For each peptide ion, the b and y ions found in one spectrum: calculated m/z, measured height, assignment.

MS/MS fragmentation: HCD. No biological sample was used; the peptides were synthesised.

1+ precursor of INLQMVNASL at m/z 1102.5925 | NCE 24
469.277|130 <b4>; 600.317|390 <b5>
634.323|190 <y6>; 699.386|669 <b6>
762.381|140 <y7>; 813.429|290 <b7>
884.466|999 <b8>; 971.498|460 <b9>

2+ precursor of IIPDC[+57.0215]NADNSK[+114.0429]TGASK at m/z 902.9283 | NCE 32
147.113|40 <y1>; 227.175|50 <b2>
234.145|150 <y2>; 305.182|40 <y3>
362.203|160 <y4>; 463.251|210 <y5>
683.804|70 <y12 2+>; 705.389|80 <y6>
741.318|80 <y13 2+>; 789.844|999 <y14 2+>
792.421|120 <y7>; 846.386|50 <y15 2+>
906.464|190 <y8>; 1021.491|210 <y9>
1092.528|170 <y10>; 1206.571|160 <y11>
1366.602|100 <y12>; 1481.629|70 <y13>
1578.681|170 <y14>

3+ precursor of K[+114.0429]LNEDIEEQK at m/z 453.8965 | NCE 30
147.113|160 <y1>; 275.171|190 <y2>
300.161|50 <b4 2+>; 323.674|80 <y5 2+>
356.229|250 <b2>; 357.674|60 <b5 2+>
404.214|210 <y3>; 470.272|290 <b3>
533.257|999 <y4>; 599.315|170 <b4>
646.341|360 <y5>; 714.342|649 <b5>
761.368|180 <y6>; 827.426|60 <b6>
890.410|70 <y7>

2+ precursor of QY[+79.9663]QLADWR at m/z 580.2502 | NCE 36
175.119|160 <y1>; 361.198|999 <y2>
372.096|190 <b2>; 476.225|100 <y3>
500.154|20 <b3>; 547.262|160 <y4>
660.346|120 <y5>; 788.405|70 <y6>
1031.435|30 <y7>

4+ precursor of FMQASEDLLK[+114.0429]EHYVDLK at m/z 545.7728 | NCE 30
147.113|300 <y1>; 260.197|999 <y2>
279.116|130 <b2>; 375.224|130 <y3>
387.711|70 <y6 2+>; 407.175|310 <b3>
420.231|50 <y9 3+>; 452.232|80 <y7 2+>
457.926|80 <y10 3+>; 474.292|120 <y4>
478.212|160 <b4>; 573.301|410 <y8 2+>
629.843|819 <y9 2+>; 637.356|120 <y5>
686.385|360 <y10 2+>; 743.899|430 <y11 2+>
774.414|210 <y6>; 808.420|80 <y12 2+>
809.313|130 <b7>; 851.936|190 <y13 2+>
887.455|240 <y14 2+>; 903.457|519 <y7>
1145.595|90 <y8>

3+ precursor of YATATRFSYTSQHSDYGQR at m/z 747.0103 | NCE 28
175.119|170 <y1>; 235.108|350 <b2>
336.155|40 <b3>; 360.199|60 <y3>
431.694|699 <y7 2+>; 523.262|589 <y4>
539.239|120 <y9 2+>; 589.763|140 <y10 2+>
638.289|300 <y5>; 664.341|40 <b6>
689.325|40 <b12 2+>; 725.321|999 <y6>
757.855|330 <b13 2+>; 801.371|120 <b14 2+>
858.884|300 <b15 2+>; 862.380|649 <y7>
866.395|60 <y14 2+>; 898.442|60 <b8>
940.416|40 <b16 2+>; 952.438|110 <y16 2+>
990.439|110 <y8>; 1002.962|589 <y17 2+>
1032.956|30 <b18 2+>; 1038.480|190 <y18 2+>
1061.505|130 <b9>; 1077.471|130 <y9>
1162.553|170 <b10>; 1249.585|170 <b11>
1377.643|350 <b12>

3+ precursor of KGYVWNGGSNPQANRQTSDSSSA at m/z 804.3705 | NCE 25
177.087|989 <y2>; 264.119|200 <y3>
448.255|150 <b4>; 532.251|130 <b10 2+>
634.335|100 <b5>; 644.807|180 <b12 2+>
654.258|140 <y7>; 674.808|529 <y13 2+>
680.326|330 <b13 2+>; 815.398|310 <b15 2+>
879.427|480 <b16 2+>; 929.951|779 <b17 2+>
949.453|140 <b9>; 973.467|490 <b18 2+>
1030.980|999 <b19 2+>; 1031.962|150 <y20 2+>
1052.460|130 <y10>; 1063.496|659 <b10>
1074.496|909 <b20 2+>; 1118.012|939 <b21 2+>
1123.497|150 <y11>

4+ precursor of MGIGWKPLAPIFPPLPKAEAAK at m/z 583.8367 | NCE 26
147.113|20 <y1>; 189.069|80 <b2>
302.153|50 <b3>; 357.711|30 <y7 2+>
359.175|20 <b4>; 390.229|20 <y11 3+>
460.275|999 <y13 3+>; 462.779|20 <y9 2+>
477.765|50 <b9 2+>; 483.954|60 <y14 3+>
511.306|470 <y10 2+>; 526.292|50 <b10 2+>
545.254|80 <b5>; 553.999|30 <y16 3+>
582.834|20 <b11 2+>; 584.840|380 <y11 2+>
596.698|30 <y17 3+>; 641.382|80 <y12 2+>
673.349|30 <b6>; 677.731|330 <y19 3+>
689.908|609 <y13 2+>; 714.414|40 <y7>
715.426|110 <y20 3+>; 725.427|60 <y14 2+>
734.433|350 <y21 3+>; 830.495|130 <y16 2+>
883.486|50 <b8>; 924.551|80 <y9>
954.523|360 <b9>; 1021.604|150 <y10>
1164.660|20 <b11>; 1168.672|20 <y11>

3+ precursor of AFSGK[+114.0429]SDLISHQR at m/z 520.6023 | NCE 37
175.119|150 <y1>; 219.113|150 <b2>
220.622|50 <y3 2+>; 264.138|60 <y4 2+>
303.178|170 <y2>; 306.145|20 <b3>
320.680|20 <y5 2+>; 377.222|20 <y6 2+>
434.735|10 <y7 2+>; 440.236|220 <y3>
478.251|60 <y8 2+>; 527.268|999 <y4>
599.320|80 <y9 2+>; 605.304|20 <b5>
627.831|50 <y10 2+>; 640.353|380 <y5>
671.347|110 <y11 2+>; 753.437|230 <y6>
807.363|20 <b7>; 868.464|200 <y7>
920.447|20 <b8>; 955.496|480 <y8>

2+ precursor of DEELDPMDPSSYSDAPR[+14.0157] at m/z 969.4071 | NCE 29
245.077|270 <b2>; 286.187|40 <y2>
357.224|140 <y3>; 374.119|490 <b3>
472.251|30 <y4>; 487.203|130 <b4>
497.235|30 <y9 2+>; 559.283|40 <y5>
602.230|160 <b5>; 668.796|380 <y12 2+>
722.347|40 <y6>; 726.309|30 <y13 2+>
896.411|30 <y8>; 993.464|999 <y9>
1108.491|270 <y10>; 1239.531|50 <y11>
1336.584|889 <y12>; 1451.611|230 <y13>